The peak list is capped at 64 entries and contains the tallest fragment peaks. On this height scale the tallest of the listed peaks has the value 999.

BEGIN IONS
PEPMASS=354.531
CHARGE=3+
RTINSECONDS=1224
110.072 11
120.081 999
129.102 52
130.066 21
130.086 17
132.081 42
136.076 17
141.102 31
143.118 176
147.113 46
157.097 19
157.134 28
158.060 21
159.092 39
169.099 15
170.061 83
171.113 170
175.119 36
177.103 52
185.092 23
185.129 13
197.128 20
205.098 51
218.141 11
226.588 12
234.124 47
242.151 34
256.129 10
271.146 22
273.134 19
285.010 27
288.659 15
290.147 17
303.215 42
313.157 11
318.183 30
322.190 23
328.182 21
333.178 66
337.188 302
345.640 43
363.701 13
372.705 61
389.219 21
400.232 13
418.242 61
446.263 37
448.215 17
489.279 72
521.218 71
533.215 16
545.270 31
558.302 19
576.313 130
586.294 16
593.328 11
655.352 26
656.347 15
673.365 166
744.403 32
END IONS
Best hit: FGLAPSAN[Deamidated]RK
Confidence in the match: 0.98
Other possibilities: n/a
PTMs: deamidation on N8
Theoretical neutral mass: 1060.5665 Da
Explained intensity: 77%
Backbone bonds with an ion: 8 of 9
Order not fixed by the main ion series: F1-G2
Fragment annotation: 147.113 [y1], 303.215 [y2], 418.242 [y3], 489.279 [y4], 576.313 [y5], 288.659 [y5++], 673.365 [y6], 337.188 [y6++], 744.403 [y7], 372.705 [y7++], 205.098 [b2], 318.183 [b3], 389.219 [b4], 129.102 [y1-H2O], 130.086 [y1-NH3], 400.232 [y3-H2O], 558.302 [y5-H2O], 655.352 [y6-H2O], 328.182 [y6-H2O++], 363.701 [y7-H2O++], 177.103 [a2], 141.102 [int(AP-CO)], 143.118 [int(GL-CO)], 157.097 [int(PS-CO)], 157.134 [int(LA-CO)], 169.099 [int(AP)], 171.113 [int(GL)], 185.092 [int(PS)], 185.129 [int(LA)], 242.151 [int(GLA)], 256.129 [int(APS)], 120.081 [imm(F)]

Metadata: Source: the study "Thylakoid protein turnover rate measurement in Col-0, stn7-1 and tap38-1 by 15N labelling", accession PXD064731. This sample is of Arabidopsis thaliana origin. Experimental condition: strain: Col-0; genotype: wild type; treatment: 15N metabolic labelling. Digest: trypsin. Precursors were fragmented using HCD; instrument: Orbitrap Exploris 240.